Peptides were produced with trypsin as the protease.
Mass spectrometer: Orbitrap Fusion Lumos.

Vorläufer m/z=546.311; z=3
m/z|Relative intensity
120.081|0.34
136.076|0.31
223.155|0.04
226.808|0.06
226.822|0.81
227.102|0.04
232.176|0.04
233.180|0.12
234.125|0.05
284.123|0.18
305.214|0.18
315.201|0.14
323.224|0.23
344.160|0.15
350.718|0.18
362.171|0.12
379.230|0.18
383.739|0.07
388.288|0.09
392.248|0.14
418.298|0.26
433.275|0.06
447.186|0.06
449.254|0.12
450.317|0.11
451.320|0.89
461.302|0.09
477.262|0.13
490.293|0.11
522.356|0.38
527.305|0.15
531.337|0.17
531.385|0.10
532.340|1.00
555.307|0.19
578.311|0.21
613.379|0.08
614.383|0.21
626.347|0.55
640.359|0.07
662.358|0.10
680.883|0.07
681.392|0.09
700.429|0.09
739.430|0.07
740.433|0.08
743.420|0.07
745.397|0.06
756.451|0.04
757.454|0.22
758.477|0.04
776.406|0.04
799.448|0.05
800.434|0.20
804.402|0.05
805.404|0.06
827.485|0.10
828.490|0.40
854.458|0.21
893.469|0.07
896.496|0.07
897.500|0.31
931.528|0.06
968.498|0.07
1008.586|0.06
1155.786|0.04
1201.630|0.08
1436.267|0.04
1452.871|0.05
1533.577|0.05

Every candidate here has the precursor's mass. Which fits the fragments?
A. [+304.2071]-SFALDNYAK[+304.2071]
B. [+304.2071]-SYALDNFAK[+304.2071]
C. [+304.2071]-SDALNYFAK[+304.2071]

B = [+304.2071]-SYALDNFAK[+304.2071].

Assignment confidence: 99%
Identified fragments: imm(F) = 120.08 | imm(Y) = 136.08 | whole tag = 305.21 | b1 = 392.25 | y1 = 451.32 | y2 = 522.36 | b2 = 555.31 | b3 = 626.35 | b4 = 739.43 | b5 = 854.46 | b6 = 968.50
Probable co-eluting peptide: [+304.2071]-INPAGAPTYVPGEYK[+304.2071] [z=4] - b2 = 532.34 | y2 = 614.38 | b4 = 700.43 | b5 = 757.45 | b6 = 828.49 | y5 = 897.50